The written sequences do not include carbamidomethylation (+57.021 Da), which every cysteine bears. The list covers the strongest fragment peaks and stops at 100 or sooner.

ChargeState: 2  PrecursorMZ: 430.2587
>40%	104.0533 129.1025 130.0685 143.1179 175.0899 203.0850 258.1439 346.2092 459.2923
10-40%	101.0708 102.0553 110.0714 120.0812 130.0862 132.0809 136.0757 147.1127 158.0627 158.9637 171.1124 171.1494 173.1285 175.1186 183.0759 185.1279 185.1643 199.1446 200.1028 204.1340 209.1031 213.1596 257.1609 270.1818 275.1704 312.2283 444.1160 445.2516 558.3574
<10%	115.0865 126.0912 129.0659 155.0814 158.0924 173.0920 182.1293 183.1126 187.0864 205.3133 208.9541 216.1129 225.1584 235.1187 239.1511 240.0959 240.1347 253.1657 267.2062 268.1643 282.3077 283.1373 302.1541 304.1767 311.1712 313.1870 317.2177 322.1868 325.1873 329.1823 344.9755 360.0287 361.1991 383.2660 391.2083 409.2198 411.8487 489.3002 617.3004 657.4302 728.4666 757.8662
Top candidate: MAVVIAQK
Confidence in the match: high
Theoretical neutral mass: 858.4997 Da
Share of listed intensity explained: 53%
Cleavages seen: 7 of 7
Neutral mass: 858.503 Da
Peaks accounted for: imm M = 104.0533; a2 = 175.0899; y1-18 = 129.1025; b2 = 203.0850; y3 = 346.2092; y4 = 459.2923; y2-17 = 258.1439; y1 = 147.1127; y5 = 558.3574; internal AVV = 270.1818; y2-18 = 257.1609; y1-17 = 130.0862; imm Q = 101.0708; y2 = 275.1704; internal VVI = 312.2283; y6 = 657.4302; internal AVVI = 383.2660; y7 = 728.4666; b3 = 302.1541; y3-17 = 329.1823; internal IAQ = 313.1870

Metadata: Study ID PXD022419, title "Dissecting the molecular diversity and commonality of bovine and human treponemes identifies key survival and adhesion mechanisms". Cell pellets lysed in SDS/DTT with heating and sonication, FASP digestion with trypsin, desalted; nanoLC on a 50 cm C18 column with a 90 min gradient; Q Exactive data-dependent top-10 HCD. Experimental condition: material: cell pellet. Proteins were cut into peptides with trypsin. The spectra were recorded on Q Exactive.